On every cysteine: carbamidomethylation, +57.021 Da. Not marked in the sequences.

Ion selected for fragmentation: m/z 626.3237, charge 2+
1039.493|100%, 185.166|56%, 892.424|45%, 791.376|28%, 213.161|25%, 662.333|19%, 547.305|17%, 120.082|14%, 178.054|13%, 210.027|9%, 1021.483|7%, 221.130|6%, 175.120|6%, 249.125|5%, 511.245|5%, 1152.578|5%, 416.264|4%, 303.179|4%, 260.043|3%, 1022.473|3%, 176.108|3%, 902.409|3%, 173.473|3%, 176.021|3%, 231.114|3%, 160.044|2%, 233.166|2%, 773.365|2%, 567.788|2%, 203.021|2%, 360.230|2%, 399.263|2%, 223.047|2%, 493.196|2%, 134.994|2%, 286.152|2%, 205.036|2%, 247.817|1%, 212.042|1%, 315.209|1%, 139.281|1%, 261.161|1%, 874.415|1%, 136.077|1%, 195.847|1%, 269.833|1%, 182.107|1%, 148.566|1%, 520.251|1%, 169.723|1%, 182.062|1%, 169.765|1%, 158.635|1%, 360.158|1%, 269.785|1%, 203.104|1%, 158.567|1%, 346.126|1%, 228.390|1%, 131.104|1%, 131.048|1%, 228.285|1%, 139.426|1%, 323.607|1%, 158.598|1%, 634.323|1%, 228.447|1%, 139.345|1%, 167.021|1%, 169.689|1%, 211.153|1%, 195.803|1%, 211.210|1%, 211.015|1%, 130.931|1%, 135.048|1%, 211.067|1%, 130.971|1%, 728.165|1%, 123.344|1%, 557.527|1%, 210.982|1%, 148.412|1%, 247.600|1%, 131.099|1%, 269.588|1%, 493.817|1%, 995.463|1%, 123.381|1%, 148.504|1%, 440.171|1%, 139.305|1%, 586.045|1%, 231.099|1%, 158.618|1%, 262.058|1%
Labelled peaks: y1 at 175.120, y2 at 303.179, y3 at 416.264, y4 at 547.305, y5 at 662.333, y6 at 791.376, y7 at 892.424, y8 at 1039.493, y8 2+ at 520.251, y9 at 1152.578, b2 at 213.161, b3 at 360.230, y2-NH3 at 286.152, y6-H2O at 773.365, y7-H2O at 874.415, y8-H2O at 1021.483, y8-NH3 at 1022.473, y8-H2O 2+ at 511.245, y9-H2O 2+ at 567.788, a2 at 185.166, TE-CO internal at 203.104, FT-CO internal at 221.130, TE internal at 231.099, FT-H2O internal at 231.114, IF-CO internal at 233.166, FT internal at 249.125, IF internal at 261.161, TED internal at 346.126, DML internal at 360.158, FTED internal at 493.196, imm F at 120.082
First choice: VIFTEDMLQR 99%
Modified residues: none; Formula: C55H90N14O17S; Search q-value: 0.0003; Measured neutral mass: 1250.633 Da

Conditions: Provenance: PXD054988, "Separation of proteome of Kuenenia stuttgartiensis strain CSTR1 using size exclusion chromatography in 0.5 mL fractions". This sample is of Candidatus Kuenenia stuttgartensis origin. Experimental condition: run type: fraction series; strain: CSTR1; material: cell extract; extract: size exclusion fraction F17 (0.5 mL); fraction: F17. Digestion: trypsin. Fragmentation by HCD; spectra measured on Orbitrap Fusion.